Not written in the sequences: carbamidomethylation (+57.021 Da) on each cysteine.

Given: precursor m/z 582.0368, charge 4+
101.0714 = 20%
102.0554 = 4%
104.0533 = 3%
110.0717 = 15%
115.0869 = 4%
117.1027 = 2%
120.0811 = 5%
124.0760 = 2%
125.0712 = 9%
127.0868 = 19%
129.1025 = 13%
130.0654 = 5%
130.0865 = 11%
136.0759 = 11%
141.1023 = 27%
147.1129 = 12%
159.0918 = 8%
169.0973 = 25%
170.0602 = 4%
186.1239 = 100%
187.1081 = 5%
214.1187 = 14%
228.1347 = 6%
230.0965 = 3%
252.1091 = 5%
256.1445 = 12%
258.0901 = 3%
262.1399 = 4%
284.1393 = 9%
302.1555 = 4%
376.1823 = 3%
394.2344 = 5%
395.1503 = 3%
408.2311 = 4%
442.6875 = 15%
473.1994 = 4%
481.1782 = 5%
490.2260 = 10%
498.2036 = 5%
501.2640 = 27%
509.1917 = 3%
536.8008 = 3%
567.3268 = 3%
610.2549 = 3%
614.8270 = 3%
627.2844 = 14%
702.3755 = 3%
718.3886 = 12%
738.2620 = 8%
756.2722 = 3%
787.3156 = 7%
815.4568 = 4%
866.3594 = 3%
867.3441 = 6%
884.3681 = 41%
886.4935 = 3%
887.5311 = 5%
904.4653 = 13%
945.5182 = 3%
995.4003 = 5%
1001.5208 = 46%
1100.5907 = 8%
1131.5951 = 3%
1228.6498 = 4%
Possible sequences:
#1 NVPWYRVLADVQPCHNNDK, probability 90%
Mass error: +2.6 ppm; Bond coverage: 8 of 18; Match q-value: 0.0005
Peak labels: [(186.1239, "a2"), (884.3681, "y7"), (101.0714, "Q immonium"), (110.0717, "H immonium"), (442.6875, "y7 2+"), (214.1187, "b2"), (627.2844, "y5"), (129.1025, "y1-H2O"), (147.1129, "y1"), (256.1445, "internal-PW-CO"), (130.0865, "y1-NH3"), (136.0759, "Y immonium"), (490.2260, "y4"), (284.1393, "internal-PW"), (159.0918, "W immonium"), (738.2620, "internal-PCHNND"), (787.3156, "y6"), (867.3441, "y7-NH3"), (228.1347, "internal-VQ"), (498.2036, "y8-NH3 2+"), (252.1091, "internal-HN"), (481.1782, "internal-HNND"), (995.4003, "y8-NH3"), (262.1399, "y2"), (815.4568, "internal-PWYRVL"), (473.1994, "y4-NH3"), (509.1917, "internal-PCHN"), (395.1503, "internal-PCH"), (376.1823, "y3"), (610.2549, "y5-NH3"), (258.0901, "internal-PC"), (702.3755, "internal-PWYRV"), (230.0965, "internal-PC-CO"), (866.3594, "y7-H2O")]

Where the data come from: Sampled organism(s): Mus musculus. Sample conditions: fraction: SAX fraction pH 3. Digestion was done with trypsin. Frag. method: HCD.